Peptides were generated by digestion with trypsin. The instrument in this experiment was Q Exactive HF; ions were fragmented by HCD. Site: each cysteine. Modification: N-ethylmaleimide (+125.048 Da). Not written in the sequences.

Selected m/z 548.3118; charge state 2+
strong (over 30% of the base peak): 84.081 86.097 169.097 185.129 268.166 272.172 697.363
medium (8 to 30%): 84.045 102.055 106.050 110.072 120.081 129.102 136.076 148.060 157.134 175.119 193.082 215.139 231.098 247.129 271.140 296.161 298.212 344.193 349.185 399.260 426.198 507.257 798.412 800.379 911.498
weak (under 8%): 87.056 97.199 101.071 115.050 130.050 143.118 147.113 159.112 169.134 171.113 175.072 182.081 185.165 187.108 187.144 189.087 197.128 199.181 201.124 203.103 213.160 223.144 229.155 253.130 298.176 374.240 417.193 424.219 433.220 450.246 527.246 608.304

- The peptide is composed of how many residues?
  It has 10 residues.

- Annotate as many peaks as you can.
  86.097 -> imm L/I, 87.056 -> imm N, 157.134 -> a2, 175.119 -> y1, 185.129 -> b2, 272.172 -> y2, 298.176 -> internal TPV, 298.212 -> b3, 349.185 -> y6(2+), 399.260 -> b4, 426.198 -> internal PVND, 697.363 -> y6, 798.412 -> y7, 911.498 -> y8

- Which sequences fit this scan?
  ALITPVNDPR, firm

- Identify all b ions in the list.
  b2, b3 and b4.

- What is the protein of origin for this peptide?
  Kettin homolog (ketn-1, V6CLP5), residues 3072 to 3081.